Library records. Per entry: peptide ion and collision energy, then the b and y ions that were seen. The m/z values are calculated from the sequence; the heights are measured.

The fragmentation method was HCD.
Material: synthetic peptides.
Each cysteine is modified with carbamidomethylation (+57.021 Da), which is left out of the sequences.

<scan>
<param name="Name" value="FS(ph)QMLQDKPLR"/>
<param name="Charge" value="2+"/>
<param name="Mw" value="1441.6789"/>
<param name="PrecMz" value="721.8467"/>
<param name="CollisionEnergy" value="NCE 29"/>
<mz>513.351 385.256 756.436 869.520 628.378 1000.561 175.119 500.784 564.813 435.264 1128.619 443.133</mz>
<intensity>1000 790 760 730 510 430 260 130 130 90 40 30</intensity>
<label>"y4+" "y3+" "y6+" "y7+" "y5+" "y8+" "y1+" "y8++" "y9++" "y7++" "y9+" "b3+"</label>
</scan>

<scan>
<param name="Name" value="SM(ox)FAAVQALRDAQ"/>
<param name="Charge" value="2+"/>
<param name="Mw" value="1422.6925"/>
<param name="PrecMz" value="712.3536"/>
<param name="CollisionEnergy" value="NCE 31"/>
<mz>971.527 235.075 801.421 1189.632 900.490 1042.564 382.143 673.363 489.242 602.326 453.180 524.217 147.076 623.286 1277.631 218.114 1091.567 1206.594 333.140 603.800 751.344 822.381</mz>
<intensity>1000 930 890 770 750 560 540 480 290 260 250 210 170 70 70 40 40 30 20 20 20 20</intensity>
<label>"y9+" "b2+" "y7+" "y11+" "y8+" "y10+" "b3+" "y6+" "y4+" "y5+" "b4+" "b5+" "y1+" "b6+" "b12+" "y2+" "b10+" "b11+" "y3+" "b11++" "b7+" "b8+"</label>
</scan>

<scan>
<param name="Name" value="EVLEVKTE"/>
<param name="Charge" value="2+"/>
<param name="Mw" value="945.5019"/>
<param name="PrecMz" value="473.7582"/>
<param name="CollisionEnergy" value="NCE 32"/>
<mz>377.203 476.271 605.314 718.398 229.118 342.202 249.108 148.060 359.703</mz>
<intensity>1000 930 650 540 460 270 240 120 110</intensity>
<label>"y3+" "y4+" "y5+" "y6+" "b2+" "b3+" "y2+" "y1+" "y6++"</label>
</scan>

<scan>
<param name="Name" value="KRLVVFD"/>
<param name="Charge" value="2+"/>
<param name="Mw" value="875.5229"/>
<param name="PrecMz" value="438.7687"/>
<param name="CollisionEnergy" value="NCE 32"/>
<mz>596.424 281.113 497.356 134.045 743.493 298.716 398.287 249.182 748.435 372.250</mz>
<intensity>1000 570 520 220 110 90 70 50 50 30</intensity>
<label>"b5+" "y2+" "b4+" "y1+" "b6+" "b5++" "b3+" "b4++" "y6+" "b6++"</label>
</scan>

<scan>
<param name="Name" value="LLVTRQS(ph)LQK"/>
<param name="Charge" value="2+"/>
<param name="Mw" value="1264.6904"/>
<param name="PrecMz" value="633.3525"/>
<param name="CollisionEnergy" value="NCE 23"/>
<mz>147.113 1119.592 520.268 227.175 275.171 388.255 555.254 940.461 583.393 711.451 1039.530 839.414 326.244 683.312 560.300 878.450 576.810</mz>
<intensity>1000 840 810 790 610 560 550 490 440 340 330 290 280 280 260 260 230</intensity>
<label>"y1+" "b9+" "y8++" "b2+" "y2+" "y3+" "y4+" "y7+" "b5+" "b6+" "y8+" "y6+" "b3+" "y5+" "b9++" "b7+" "y9++"</label>
</scan>

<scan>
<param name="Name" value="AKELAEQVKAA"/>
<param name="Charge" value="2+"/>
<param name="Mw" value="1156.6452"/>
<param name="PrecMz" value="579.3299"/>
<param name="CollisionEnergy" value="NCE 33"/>
<mz>200.139 289.187 329.182 869.473 958.520 534.806 716.394 829.478 161.092 543.811 388.255 513.303 499.287 645.357 770.404 516.314 642.346 997.568 385.706</mz>
<intensity>1000 670 490 400 400 260 240 240 230 230 170 150 140 140 120 100 90 40 30</intensity>
<label>"b2+" "y3+" "b3+" "b8+" "y9+" "b10++" "y7+" "y8+" "y2+" "y10++" "y4+" "b5+" "b9++" "y6+" "b7+" "y5+" "b6+" "b9+" "b7++"</label>
</scan>